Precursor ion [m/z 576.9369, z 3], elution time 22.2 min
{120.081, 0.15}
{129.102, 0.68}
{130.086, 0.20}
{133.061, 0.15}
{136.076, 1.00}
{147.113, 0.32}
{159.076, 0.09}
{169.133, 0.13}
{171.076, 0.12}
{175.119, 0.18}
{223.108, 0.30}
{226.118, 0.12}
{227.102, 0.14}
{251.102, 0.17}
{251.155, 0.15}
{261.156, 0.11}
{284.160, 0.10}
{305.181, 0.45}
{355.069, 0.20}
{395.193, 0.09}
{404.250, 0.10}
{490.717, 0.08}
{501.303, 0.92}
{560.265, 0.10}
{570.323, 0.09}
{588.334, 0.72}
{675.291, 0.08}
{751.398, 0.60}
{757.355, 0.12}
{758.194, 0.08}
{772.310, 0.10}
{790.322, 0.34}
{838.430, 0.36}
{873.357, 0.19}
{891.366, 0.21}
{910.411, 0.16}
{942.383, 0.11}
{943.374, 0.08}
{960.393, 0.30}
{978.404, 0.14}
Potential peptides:
1. KTSNEDDTSYSPVSAK	0.99
Elemental formula: C71H113N19O31
Theoretical neutral mass: 1727.7850 Da
Share of listed intensity explained: 79%
Bonds covered: 10 of 15
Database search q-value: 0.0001
Species: Sparus aurata
Precursor neutral mass: 1727.789 Da
Stretches of unproven order: K1-E5, S14-A15
Ion assignments:
y1-H2O: 129.10
y1-NH3: 130.09
immonium Y: 136.08
y1: 147.11
internal SA: 159.08
internal SY-CO: 223.11
internal SY: 251.10
y5²⁺: 251.16
internal SPV: 284.16
y3: 305.18
y4: 404.25
y5: 501.30
b5: 560.27
y6-H2O: 570.32
y6: 588.33
b6: 675.29
y7: 751.40
b7-H2O: 772.31
b7: 790.32
y8: 838.43
b8-H2O: 873.36
b8: 891.37
b9-H2O: 960.39
b9: 978.40

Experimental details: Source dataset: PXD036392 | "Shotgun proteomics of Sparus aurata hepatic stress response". The specimen is from Sparus aurata. The sample: material: liver; trial: overcrowding; time: 54 days. The enzyme used for digestion was trypsin. The mass spectrometer used for acquisition was Q Exactive.